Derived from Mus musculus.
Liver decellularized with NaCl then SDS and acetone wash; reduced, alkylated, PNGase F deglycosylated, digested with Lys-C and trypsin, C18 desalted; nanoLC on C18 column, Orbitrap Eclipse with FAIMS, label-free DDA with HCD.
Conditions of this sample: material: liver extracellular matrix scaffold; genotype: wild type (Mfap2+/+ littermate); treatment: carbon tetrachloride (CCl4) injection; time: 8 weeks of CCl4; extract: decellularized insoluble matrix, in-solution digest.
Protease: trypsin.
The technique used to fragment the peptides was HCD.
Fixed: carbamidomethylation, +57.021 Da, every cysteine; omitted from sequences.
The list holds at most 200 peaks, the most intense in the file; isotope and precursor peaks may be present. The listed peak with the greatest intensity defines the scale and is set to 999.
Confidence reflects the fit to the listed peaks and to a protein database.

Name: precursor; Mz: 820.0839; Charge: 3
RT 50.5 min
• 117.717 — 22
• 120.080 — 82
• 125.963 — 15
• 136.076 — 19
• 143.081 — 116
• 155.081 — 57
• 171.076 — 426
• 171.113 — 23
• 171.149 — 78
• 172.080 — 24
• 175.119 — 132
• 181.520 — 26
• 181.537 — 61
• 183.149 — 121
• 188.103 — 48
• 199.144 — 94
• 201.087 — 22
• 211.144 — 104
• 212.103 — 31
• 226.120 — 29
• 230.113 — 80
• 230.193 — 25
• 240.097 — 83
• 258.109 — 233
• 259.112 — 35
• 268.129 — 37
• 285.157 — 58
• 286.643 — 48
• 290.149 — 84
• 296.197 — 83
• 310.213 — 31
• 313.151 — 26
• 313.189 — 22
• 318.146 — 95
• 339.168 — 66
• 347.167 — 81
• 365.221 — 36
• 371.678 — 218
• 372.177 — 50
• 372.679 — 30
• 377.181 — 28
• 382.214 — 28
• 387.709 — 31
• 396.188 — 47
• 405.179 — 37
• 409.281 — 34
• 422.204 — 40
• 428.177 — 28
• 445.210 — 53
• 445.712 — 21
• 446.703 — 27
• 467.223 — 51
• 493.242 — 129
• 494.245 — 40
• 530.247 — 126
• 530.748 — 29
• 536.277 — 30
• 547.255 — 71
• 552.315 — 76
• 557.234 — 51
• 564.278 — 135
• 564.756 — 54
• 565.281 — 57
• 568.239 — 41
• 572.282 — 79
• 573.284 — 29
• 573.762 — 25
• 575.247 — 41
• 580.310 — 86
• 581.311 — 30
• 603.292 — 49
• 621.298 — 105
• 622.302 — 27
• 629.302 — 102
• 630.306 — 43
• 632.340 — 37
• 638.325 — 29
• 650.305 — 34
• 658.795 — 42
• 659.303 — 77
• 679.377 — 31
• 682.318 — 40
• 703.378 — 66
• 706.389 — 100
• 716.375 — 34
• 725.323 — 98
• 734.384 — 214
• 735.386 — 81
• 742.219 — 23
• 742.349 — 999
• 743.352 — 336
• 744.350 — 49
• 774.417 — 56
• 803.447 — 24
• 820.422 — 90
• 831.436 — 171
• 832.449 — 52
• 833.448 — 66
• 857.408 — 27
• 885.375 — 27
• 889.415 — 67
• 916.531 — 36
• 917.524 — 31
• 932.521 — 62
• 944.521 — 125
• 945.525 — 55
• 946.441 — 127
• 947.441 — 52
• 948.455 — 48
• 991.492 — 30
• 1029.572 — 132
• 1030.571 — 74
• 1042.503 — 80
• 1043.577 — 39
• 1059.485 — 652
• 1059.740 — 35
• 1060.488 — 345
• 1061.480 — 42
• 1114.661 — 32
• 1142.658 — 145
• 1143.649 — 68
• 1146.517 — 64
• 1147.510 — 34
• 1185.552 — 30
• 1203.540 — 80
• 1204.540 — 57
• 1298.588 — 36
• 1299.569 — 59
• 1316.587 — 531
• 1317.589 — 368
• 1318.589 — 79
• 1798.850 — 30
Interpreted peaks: 742.349 [y7], 1059.485 [y10], 1316.587 [y13], 171.076 [internal P(ox)G], 1317.589 [y13+i], 1060.488 [y10+i], 743.352 [y7+i], 258.109 [internal P(ox)GS], 371.678 [y7^2], 1142.658 [b13], 1029.572 [b12], 175.119 [y1], 493.242 [internal PGPP(ox)GA], 946.441 [y9], 530.247 [y10^2], 183.149 [internal PL-CO], 143.081 [internal AA], 211.144 [internal PL], 629.302 [y6], 725.323 [y7-NH3], 318.146 [internal P(ox)GF], 199.144 [b2], 290.149 [y2], 240.097 [internal P(ox)GS-H2O], 296.197 [b3], 120.080 [imm F], 347.167 [y3], 1203.540 [y12], 572.282 [y5], 1318.589 [y13+2i], 171.149 [a2], 1030.571 [b12+i], 889.415 [y8], 339.168 [internal PP(ox)GA], 1146.517 [y11], 1299.569 [y13-NH3], 155.081 [internal PG], 1204.540 [y12+i], 564.756 [y11-H2O^2], 445.210 [y8^2], 947.441 [y9+i], 467.223 [internal PP(ox)GAAG], 372.177 [y7^2+i], 744.350 [y7+2i], 286.643 [y5^2], 396.188 [internal P(ox)GPQ], 630.306 [y6+i], 658.795 [y13^2], 568.239 [internal P(ox)GPQGD], 575.247 [internal P(ox)GSP(ox)GF], 422.204 [internal PGPP(ox)G], 494.245 [internal PGPP(ox)GA+i], 268.129 [internal GPP(ox)], 405.179 [internal SP(ox)GF], 365.221 [internal PLPG], 1298.588 [y13-H2O], 259.112 [internal P(ox)GS+i], 409.281 [b4], 1114.661 [a13], 310.213 [internal VPL], 372.679 [y7^2+2i], 1798.850 [y19], 573.284 [y5+i], 530.748 [y10^2+i], 226.120 [internal PQ], 428.177 [internal P(ox)GSP(ox)G], 313.151 [internal P(ox)GAA], 573.762 [y11^2], 172.080 [internal P(ox)G+i], 171.113 [internal GL], 201.087 [internal SP(ox)], 313.189 [internal AAGL], 445.712 [y8^2+i]
Call: VVPLPGPP(ox)GAAGLP(ox)GSP(ox)GFP(ox)GPQGDR, tentative, 40% / VVPLP(ox)GPPGAAGLP(ox)GSP(ox)GFP(ox)GPQGDR, doubtful, 25% / something unlisted, doubtful, 35%
The fragments leave the site open.
Observed mass: 2457.230 Da